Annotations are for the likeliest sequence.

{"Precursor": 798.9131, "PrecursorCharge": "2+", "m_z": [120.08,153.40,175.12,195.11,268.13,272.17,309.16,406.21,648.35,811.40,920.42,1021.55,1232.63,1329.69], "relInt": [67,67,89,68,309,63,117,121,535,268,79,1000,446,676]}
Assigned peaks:
  175.12 y1
  648.35 y5
  811.40 y6
  1021.55 y8
  1232.63 y10
  1329.69 y11
  268.13 b3
  195.11 internal-PP
  309.16 internal-PPN
  406.21 internal-PPPN
  120.08 F immonium
Proposed sequence: [Acetyl]-AGPPPNPLYPTQFR
Est. probability: 90%
Monoisotopic mass: 1595.8096 Da
Precursor mass error: +1.3 ppm
Protein match: Cytochrome b-c1 complex subunit 10 (BJF96_g8413, A0A2J8BU46)
Residues: 2-15
Protein's organism: Verticillium dahliae
Order taken from the database: A1-P3, P5-N6, P7-L8, P10-F13

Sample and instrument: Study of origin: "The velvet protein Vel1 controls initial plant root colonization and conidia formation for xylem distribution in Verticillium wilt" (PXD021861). The sample originates from Verticillium dahliae JR2. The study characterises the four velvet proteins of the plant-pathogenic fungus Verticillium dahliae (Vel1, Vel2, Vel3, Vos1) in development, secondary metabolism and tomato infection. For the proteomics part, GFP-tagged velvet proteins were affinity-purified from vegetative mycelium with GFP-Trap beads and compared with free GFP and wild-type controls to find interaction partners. Sample details: strain: JR2; material: mycelium; medium: potato dextrose medium; time: 72 h growth; extract: GFP-Trap affinity pull-down. Proteolysis: trypsin. Measurements were performed with Q Exactive HF as the instrument. Fragment m/z values are singly charged equivalents where a charge could be assigned, and as recorded otherwise.